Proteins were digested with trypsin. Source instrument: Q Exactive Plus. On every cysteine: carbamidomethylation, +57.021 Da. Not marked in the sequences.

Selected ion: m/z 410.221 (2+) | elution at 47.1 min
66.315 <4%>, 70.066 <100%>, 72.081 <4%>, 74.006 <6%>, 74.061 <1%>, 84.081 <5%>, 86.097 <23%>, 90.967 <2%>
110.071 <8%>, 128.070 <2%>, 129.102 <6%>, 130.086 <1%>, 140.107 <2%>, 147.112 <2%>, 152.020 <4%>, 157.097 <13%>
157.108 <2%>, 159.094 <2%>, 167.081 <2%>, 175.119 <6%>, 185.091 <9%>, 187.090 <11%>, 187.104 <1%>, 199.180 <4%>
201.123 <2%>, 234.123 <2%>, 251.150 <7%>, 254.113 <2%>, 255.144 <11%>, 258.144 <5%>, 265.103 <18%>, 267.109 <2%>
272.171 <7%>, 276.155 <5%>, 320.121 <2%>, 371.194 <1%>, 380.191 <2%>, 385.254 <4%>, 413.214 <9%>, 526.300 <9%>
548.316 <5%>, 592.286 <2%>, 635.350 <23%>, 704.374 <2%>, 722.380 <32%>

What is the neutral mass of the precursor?
818.427 Da, the result of (m/z minus 1.00728) times 2.

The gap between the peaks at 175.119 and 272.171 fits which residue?
The step is 97.052; proline (P) has residue mass 97.053 and matches it.

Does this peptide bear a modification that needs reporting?
None.

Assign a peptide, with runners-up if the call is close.
* PSSYLPR, secure, 99%

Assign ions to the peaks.
y1 175.119 | y2 272.171 | y3 385.254 | y4 548.316 | y5 635.350 | y6 722.380 | b2 185.091 | y1-18 157.108 | y2-17 255.144 | y6-18 704.374 | b2-18 167.081 | b3-18 254.113 | a2 157.097 | immonium P 70.066 | immonium L/I 86.097

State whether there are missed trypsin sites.
The peptide contains none.

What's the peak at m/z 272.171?
The signal at m/z 272.171 is annotated y2: the last 2 residues (PR), charge 1+.

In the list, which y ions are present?
y1, y2, y3, y4, y5 and y6.

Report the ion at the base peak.
m/z 70.066 is immonium P: the immonium ion of proline.